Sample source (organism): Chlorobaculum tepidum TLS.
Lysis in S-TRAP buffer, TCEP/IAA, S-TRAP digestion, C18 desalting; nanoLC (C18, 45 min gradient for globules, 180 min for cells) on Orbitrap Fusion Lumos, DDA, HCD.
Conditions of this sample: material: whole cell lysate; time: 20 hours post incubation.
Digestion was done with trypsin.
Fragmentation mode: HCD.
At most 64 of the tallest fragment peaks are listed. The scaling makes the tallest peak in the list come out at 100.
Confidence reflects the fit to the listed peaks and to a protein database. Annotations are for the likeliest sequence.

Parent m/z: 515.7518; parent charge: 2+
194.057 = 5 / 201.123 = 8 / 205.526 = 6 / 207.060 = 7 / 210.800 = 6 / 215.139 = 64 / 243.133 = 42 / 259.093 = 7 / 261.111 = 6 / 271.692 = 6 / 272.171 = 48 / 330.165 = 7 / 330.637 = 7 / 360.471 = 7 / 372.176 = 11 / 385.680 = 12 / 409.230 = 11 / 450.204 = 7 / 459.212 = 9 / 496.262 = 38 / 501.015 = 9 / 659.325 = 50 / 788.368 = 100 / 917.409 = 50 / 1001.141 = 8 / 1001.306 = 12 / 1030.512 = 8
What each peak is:
* 215.139 = a2
* 243.133 = b2
* 259.093 = int(EE)
* 272.171 = y2
* 330.165 = y5^2+
* 372.176 = b3
* 385.680 = y6-18^2+
* 409.230 = y3
* 450.204 = y7-18^2+
* 459.212 = y7^2+
* 496.262 = y4
* 659.325 = y5
* 788.368 = y6
* 917.409 = y7
Candidate peptides:
1) LEEYSHPR [99%]
Formula: C45H67N13O15
Calculated monoisotopic mass: 1029.4880 Da
Precursor mass error: +1.1 ppm
Share of listed intensity explained: 83%
Bonds covered: 6 of 7
Precursor neutral mass: 1029.489 Da